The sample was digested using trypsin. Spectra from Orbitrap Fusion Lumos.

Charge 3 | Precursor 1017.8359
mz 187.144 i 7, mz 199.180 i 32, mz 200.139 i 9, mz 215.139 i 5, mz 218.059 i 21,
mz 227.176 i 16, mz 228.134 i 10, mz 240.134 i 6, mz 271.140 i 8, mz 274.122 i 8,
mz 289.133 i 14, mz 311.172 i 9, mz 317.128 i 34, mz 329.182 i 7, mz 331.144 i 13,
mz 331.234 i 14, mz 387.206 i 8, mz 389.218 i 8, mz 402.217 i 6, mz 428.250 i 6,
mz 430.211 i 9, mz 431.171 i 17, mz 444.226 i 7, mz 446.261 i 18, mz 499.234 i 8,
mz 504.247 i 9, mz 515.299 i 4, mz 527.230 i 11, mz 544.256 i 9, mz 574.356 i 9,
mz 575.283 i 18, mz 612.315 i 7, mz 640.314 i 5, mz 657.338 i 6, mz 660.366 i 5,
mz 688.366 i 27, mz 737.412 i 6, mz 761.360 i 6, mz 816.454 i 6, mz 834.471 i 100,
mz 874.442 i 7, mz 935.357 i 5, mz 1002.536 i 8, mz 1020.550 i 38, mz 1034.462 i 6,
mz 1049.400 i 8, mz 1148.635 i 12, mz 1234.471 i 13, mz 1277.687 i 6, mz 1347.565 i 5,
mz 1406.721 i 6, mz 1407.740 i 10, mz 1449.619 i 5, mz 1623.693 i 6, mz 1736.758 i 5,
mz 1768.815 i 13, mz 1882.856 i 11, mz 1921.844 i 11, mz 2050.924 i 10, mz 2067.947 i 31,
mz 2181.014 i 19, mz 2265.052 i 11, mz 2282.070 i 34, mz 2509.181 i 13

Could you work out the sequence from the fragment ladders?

Precursor m/z 1017.8359, charge 3+, neutral mass 3050.486 Da.

y fragments, read from the C-terminus, starting with one water and one proton (19.018):
y? 331.234: +312.216 = possibly R + R
y? 446.261: +115.027 = D
y? 574.356: +128.095 = K
y? 737.412: +163.056 = Y
y? 834.471: +97.059 = P
y? 1020.550: +186.079 = W
y? 1148.635: +128.085 = K
y? 1277.687: +129.052 = E
y? 1406.721: +129.034 = E
y? 1768.815: +362.094 = a stretch that the mass alone does not identify
y? 1882.856: +114.041 = N
y? 2067.947: +185.091 = tentatively A + N, or G + Q, order unknown
y? 2181.014: +113.067 = L/I
y? 2282.070: +101.056 = T
y? 2509.181: +227.111 = tentatively L/I + N, or Q + V, order unknown
Subtract the last y ion from the whole peptide (MH+): 542.31 = a stretch that the mass alone does not identify

b-ion ladder, read starting at the N-terminus, from a single proton (1.007):
b2 227.176: +226.169 = possibly L/I + L/I
b3 387.206: +160.030 = C(+57.02)
b4 444.226: +57.020 = G
b6 657.338: +213.112 = tentatively G + R, or N + V, order unknown

Across the two ladders, b 444.226 to the complement of y 2509.181: 99.09 = V
Across the two ladders, b 657.338 to the complement of y 2509.181: 114.02 = N
Across the two ladders, b 657.338 to the complement of y 2282.070: 113.09 = L/I

These steps get as far as (226.169 Da)C[+57.0215]GVNLTL(185.091 Da)N(362.094 Da)EEKWPYKD(312.216 Da), leaving the gaps open. Each L may be isoleucine.

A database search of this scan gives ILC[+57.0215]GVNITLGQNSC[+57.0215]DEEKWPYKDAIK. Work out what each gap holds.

The gap of 226.169 is IL, calculated 226.168.
The gap of 185.091 is GQ, calculated 185.080.
The gap of 362.094 is SC[+57.0215]D, calculated 362.090.
The gap of 312.216 is AIK, calculated 312.216.
Its calculated mass is 3050.484 Da, and the precursor gives 3050.486.

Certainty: 99%
Peak identities:
m/z 331.234: y3
m/z 446.261: y4
m/z 574.356: y5
m/z 737.412: y6
m/z 834.471: y7
m/z 1020.550: y8
m/z 1148.635: y9
m/z 1277.687: y10
m/z 1406.721: y11
m/z 1768.815: y14
m/z 1882.856: y15
m/z 2067.947: y17
m/z 1034.462: y17^2
m/z 2181.014: y18
m/z 2282.070: y19
m/z 2509.181: y21
m/z 227.176: b2
m/z 387.206: b3
m/z 444.226: b4
m/z 657.338: b6
m/z 428.250: y4-H2O
m/z 816.454: y7-H2O
m/z 1002.536: y8-H2O
m/z 2050.924: y17-NH3
m/z 2265.052: y19-NH3
m/z 640.314: b6-NH3
m/z 199.180: a2
m/z 187.144: int(IT-CO)
m/z 200.139: int(NI-CO)
m/z 215.139: int(IT)
m/z 218.059: int(C[+57.0215]G)
m/z 228.134: int(NI)
m/z 271.140: int(GVN)
m/z 274.122: int(LC[+57.0215])
m/z 311.172: int(NIT-H2O)
m/z 317.128: int(C[+57.0215]GV)
m/z 329.182: int(NIT)
m/z 331.144: int(LC[+57.0215]G)
m/z 389.218: int(PYK)
m/z 430.211: int(LC[+57.0215]GV)
m/z 431.171: int(C[+57.0215]GVN)
m/z 504.247: int(PYKD)
m/z 575.283: int(PYKDA)
m/z 688.366: int(PYKDAI)